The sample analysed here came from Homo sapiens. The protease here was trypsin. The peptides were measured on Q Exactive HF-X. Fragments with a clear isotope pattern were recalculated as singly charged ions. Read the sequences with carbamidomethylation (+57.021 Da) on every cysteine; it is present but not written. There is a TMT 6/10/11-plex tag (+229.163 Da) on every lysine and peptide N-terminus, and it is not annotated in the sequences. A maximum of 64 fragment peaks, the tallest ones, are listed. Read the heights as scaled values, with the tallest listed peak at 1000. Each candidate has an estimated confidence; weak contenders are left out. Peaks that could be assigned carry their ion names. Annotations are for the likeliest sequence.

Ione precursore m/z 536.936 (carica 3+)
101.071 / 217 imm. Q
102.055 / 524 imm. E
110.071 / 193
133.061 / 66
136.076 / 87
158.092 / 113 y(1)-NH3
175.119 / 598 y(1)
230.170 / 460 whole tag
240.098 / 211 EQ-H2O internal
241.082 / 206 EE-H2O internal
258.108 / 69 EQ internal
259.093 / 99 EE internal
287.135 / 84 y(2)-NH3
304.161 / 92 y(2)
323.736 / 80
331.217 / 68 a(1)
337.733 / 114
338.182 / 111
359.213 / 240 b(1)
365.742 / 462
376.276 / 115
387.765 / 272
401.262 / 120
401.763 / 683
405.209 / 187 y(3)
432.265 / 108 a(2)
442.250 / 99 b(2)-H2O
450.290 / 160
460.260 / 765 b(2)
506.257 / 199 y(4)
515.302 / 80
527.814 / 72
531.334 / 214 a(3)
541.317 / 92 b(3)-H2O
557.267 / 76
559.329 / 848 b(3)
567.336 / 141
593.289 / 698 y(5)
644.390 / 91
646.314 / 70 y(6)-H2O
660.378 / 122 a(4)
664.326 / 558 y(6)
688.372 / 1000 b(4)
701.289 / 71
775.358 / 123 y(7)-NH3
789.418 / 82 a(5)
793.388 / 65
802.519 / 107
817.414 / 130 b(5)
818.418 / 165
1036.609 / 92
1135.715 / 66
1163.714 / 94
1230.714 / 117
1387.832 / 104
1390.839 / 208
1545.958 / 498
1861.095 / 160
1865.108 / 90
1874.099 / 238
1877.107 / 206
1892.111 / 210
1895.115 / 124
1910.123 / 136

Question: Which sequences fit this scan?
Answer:
- ETVEEQASTTER | 99%

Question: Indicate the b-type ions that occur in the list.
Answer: b1, b2, b3, b4 and b5.

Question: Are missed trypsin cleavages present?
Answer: No site was missed.